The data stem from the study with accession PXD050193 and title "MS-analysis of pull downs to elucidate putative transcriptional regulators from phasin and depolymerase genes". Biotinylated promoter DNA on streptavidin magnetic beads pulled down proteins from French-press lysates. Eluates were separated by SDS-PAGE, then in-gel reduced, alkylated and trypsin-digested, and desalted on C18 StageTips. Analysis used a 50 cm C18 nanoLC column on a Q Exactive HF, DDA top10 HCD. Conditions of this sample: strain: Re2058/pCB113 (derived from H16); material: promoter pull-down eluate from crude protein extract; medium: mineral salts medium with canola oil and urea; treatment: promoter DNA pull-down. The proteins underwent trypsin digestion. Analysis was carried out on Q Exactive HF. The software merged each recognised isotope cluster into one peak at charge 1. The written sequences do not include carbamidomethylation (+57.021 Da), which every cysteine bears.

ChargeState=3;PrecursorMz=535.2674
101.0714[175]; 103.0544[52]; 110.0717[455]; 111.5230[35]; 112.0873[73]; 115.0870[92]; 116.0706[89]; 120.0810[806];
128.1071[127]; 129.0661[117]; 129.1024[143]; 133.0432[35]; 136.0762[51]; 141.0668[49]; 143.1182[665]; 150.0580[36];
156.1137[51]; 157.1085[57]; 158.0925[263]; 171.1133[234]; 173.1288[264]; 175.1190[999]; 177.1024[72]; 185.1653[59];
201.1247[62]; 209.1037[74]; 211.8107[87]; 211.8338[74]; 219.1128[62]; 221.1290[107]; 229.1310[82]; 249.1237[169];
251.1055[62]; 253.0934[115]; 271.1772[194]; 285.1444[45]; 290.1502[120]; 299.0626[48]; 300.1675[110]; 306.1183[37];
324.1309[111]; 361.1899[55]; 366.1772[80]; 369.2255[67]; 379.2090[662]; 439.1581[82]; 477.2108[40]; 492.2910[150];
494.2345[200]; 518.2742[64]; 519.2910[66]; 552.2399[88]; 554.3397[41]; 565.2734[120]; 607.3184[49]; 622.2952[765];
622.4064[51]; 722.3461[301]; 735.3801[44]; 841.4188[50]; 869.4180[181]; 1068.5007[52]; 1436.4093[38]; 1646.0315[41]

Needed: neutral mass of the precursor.
1602.780 Da = 3 × (m/z − 1.00728).

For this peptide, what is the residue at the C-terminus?
Arginine (R)

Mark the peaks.
101.0714 [internal GA-CO], 110.0717 [immonium H], 112.0873 [immonium R-NH3], 120.0810 [immonium F], 129.0661 [internal GA], 143.1182 [a2], 157.1085 [y1-H2O], 158.0925 [y1-NH3], 171.1133 [b2], 175.1190 [y1], 209.1037 [internal HA], 253.0934 [internal DH], 324.1309 [internal DHA], 366.1772 [internal IDH], 379.2090 [y3], 439.1581 [internal DHAD], 477.2108 [y4-NH3], 494.2345 [y4], 518.2742 [b5-H2O], 565.2734 [y5], 607.3184 [b6], 622.2952 [y6], 722.3461 [b7], 735.3801 [y7], 841.4188 [a8], 869.4180 [b8], 1068.5007 [y10]

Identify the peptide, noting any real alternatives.
1) AVIDHADFLGADGFR, probability 99%

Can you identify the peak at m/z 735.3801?
The ion at m/z 735.3801 is y7, corresponding to the last 7 residues (LGADGFR), charge 1+.